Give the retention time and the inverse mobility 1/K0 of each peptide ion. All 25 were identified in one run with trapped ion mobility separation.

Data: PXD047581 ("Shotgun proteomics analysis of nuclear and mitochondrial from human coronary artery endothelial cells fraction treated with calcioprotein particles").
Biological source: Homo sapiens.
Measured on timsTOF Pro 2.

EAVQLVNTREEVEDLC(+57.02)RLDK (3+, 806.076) RT 32.4 min; 1/K0 = 1.000
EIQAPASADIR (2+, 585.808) RT 17.3 min; 1/K0 = 0.885
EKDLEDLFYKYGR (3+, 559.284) RT 30.7 min; 1/K0 = 0.851
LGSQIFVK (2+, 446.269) RT 20.0 min; 1/K0 = 0.791
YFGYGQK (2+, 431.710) RT 11.8 min; 1/K0 = 0.782
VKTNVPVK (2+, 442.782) RT 7.8 min; 1/K0 = 0.773
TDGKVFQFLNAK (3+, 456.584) RT 28.0 min; 1/K0 = 0.808
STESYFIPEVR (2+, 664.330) RT 31.5 min; 1/K0 = 0.946
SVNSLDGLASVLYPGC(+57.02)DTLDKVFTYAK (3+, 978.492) RT 51.4 min; 1/K0 = 1.055
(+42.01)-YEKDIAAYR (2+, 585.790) RT 21.1 min; 1/K0 = 0.891
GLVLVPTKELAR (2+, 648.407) RT 27.3 min; 1/K0 = 1.008
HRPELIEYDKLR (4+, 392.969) RT 15.5 min; 1/K0 = 0.760
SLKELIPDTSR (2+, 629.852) RT 21.5 min; 1/K0 = 0.932
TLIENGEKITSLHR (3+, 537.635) RT 18.8 min; 1/K0 = 0.849
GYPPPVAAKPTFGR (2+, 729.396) RT 19.4 min; 1/K0 = 1.017
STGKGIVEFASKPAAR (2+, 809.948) RT 13.3 min; 1/K0 = 1.108
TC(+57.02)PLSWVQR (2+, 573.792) RT 26.9 min; 1/K0 = 0.875
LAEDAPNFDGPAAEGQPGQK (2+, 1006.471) RT 21.8 min; 1/K0 = 1.111
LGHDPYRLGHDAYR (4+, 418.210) RT 11.0 min; 1/K0 = 0.769
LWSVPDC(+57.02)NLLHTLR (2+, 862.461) RT 41.5 min; 1/K0 = 1.081
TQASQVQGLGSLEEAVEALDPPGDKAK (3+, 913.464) RT 41.3 min; 1/K0 = 1.037
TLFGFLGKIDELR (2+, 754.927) RT 46.7 min; 1/K0 = 1.086
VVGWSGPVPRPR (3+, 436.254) RT 20.7 min; 1/K0 = 0.736
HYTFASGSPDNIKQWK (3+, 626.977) RT 19.5 min; 1/K0 = 0.903
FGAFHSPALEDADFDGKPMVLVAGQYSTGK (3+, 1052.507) RT 42.2 min; 1/K0 = 1.098